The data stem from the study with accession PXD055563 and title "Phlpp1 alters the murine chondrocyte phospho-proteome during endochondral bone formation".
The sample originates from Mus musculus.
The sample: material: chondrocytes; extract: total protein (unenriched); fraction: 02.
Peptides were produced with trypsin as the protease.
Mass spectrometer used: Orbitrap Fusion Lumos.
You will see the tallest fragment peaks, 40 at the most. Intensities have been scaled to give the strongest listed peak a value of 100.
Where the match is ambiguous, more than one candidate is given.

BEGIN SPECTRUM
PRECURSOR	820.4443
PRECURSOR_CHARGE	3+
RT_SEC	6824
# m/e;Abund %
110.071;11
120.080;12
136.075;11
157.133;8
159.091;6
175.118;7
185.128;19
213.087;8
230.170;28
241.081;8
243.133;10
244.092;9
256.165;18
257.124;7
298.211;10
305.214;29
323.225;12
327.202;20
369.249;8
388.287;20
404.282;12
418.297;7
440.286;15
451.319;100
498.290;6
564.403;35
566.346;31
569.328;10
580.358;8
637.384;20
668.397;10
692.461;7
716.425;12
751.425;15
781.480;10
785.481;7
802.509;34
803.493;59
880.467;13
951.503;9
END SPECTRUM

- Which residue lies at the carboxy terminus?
  Lysine, i.e. K.

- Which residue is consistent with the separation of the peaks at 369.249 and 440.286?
  With a residue mass of 71.037, alanine (A) matches the gap of 71.037.

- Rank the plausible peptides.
  IAIAALEVLEEENLAENADK(tmtpro) [high, 99%]

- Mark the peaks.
  a2 at 157.133 | b2 at 185.128 | int(AIA) at 256.165 | b3 at 298.211 | tag ion at 305.214 | int(AIAA) at 327.202 | b4 at 369.249 | b5 at 440.286 | y1 at 451.319 | y2 at 566.346 | y3 at 637.384 | y4 at 751.425 | b8 at 781.480 | y5 at 880.467 | y6 at 951.503

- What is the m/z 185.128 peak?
  The ion observed at m/z 185.128 is b2. It represents the first 2 residues (IA), charge 1+.

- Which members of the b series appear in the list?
  b2, b3, b4, b5 and b8.